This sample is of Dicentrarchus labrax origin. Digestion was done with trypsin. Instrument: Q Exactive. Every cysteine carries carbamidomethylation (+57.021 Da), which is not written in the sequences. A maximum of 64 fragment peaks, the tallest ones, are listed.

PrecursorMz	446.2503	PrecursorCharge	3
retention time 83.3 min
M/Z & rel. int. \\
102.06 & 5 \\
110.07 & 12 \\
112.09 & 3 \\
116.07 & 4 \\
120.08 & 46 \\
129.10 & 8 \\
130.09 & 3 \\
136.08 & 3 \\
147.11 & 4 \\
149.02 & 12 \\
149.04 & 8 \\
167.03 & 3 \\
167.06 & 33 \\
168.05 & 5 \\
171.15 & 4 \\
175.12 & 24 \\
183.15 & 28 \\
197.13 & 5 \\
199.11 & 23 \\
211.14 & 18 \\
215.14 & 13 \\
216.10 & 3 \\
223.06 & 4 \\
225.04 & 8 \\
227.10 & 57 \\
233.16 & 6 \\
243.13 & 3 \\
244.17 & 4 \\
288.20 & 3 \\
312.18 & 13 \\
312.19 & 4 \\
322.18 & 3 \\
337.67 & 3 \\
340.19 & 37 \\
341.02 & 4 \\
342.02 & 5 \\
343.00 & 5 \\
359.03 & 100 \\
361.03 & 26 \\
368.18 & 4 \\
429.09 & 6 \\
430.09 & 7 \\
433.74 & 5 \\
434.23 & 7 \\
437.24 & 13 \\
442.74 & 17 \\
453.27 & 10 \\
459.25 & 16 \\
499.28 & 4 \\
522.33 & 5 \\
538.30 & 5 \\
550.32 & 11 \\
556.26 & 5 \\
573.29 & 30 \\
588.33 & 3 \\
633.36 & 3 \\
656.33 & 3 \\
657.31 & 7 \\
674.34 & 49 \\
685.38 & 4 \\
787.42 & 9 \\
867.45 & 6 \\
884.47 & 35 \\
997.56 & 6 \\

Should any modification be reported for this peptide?
No, nothing to report.

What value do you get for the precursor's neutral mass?
First m/z − 1.00728, then × 3: 1335.729 Da.

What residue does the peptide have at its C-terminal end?
The residue is arginine (R).

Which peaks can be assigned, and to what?
y1+ at 175.12; y2+ at 312.18; y3+ at 459.25; y4+ at 573.29; y5+ at 674.34; y5++ at 337.67; y6+ at 787.42; y7+ at 884.47; y7++ at 442.74; y8+ at 997.56; y8++ at 499.28; b2+ at 211.14; b3+ at 340.19; b4+ at 453.27; b5+ at 550.32; y4-NH3+ at 556.26; y5-H2O+ at 656.33; y5-NH3+ at 657.31; y7-NH3+ at 867.45; y7-H2O++ at 433.74; y7-NH3++ at 434.23; b3-H2O+ at 322.18; a2+ at 183.15; a3+ at 312.19; a5+ at 522.33; int. IT-H2O at 197.13; int. PE-CO at 199.11; int. IT at 215.14; int. TN at 216.10; int. PE at 227.10; int. EL at 243.13; int. PELP at 437.24; imm E at 102.06; imm H at 110.07; imm R-NH3 at 112.09; imm F at 120.08

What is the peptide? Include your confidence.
{"LPELPITNFHR": "99%"}

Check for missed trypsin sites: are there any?
None.

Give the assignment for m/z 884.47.
The m/z 884.47 peak is y7+, meaning the last 7 residues (PITNFHR), charge 1+.